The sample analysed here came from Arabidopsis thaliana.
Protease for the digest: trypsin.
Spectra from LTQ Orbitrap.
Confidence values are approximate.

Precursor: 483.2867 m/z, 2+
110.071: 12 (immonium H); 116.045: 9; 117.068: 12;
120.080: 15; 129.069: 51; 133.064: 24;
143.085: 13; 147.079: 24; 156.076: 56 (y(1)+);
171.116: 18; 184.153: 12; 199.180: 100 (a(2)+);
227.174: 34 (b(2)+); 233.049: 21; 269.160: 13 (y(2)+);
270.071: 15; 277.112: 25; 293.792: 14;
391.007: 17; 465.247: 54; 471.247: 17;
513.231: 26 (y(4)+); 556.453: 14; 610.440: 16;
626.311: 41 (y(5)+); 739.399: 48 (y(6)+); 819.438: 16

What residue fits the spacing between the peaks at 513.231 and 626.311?
Measured gap 113.080 versus residue mass 113.084: a match to leucine or isoleucine (L/I).

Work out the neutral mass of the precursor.
964.559 Da, where the mass equals 2 times (m/z − 1.00728).

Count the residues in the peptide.
8 amino acid residues.

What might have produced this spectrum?
LLIIDEIH 0.99

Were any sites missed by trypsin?
Zero missed sites.